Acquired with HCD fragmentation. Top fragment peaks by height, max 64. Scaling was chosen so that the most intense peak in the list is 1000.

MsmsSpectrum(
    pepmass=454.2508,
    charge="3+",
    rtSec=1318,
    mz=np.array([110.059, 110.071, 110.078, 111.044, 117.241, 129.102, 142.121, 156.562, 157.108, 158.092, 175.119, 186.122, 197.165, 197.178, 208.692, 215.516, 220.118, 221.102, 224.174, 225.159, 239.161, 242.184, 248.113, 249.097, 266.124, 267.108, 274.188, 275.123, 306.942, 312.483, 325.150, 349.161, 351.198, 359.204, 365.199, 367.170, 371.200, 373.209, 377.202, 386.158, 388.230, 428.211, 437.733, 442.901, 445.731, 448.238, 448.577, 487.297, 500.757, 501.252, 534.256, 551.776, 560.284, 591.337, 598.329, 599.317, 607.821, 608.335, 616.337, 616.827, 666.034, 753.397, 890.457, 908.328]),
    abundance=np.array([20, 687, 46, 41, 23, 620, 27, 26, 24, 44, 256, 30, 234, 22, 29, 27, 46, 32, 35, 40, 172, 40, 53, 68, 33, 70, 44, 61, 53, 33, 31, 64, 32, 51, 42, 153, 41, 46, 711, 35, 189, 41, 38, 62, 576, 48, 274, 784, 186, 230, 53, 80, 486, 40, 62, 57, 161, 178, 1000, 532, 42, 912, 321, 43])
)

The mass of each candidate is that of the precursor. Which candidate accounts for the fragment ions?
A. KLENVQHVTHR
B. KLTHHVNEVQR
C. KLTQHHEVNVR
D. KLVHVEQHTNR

KLTQHHEVNVR, option C. Ion types: b and y; matched: 4 for A, 4 for B, 14 for C and 4 for D.

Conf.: 99%
Ions assigned: [(110.071, "imm H"), (157.108, "y1-H2O"), (158.092, "y1-NH3"), (175.119, "y1"), (224.174, "b2-H2O"), (225.159, "b2-NH3"), (242.184, "b2"), (249.097, "int(HE-H2O)"), (266.124, "int(QH)"), (267.108, "int(HE)"), (274.188, "y2"), (275.123, "int(HH)"), (349.161, "int(TQH-H2O)"), (367.170, "int(TQH)"), (371.200, "y3-NH3"), (373.209, "b6^2"), (377.202, "y6^2"), (388.230, "y3"), (437.733, "b7^2"), (445.731, "y7^2"), (448.577, "p-NH3^3"), (487.297, "y4"), (500.757, "y8-H2O^2"), (501.252, "y8-NH3^2"), (551.776, "y9-NH3^2"), (560.284, "y9^2"), (598.329, "y5-H2O"), (599.317, "y5-NH3"), (607.821, "y10-H2O^2"), (616.337, "y5"), (616.827, "y10^2"), (753.397, "y6"), (890.457, "y7")]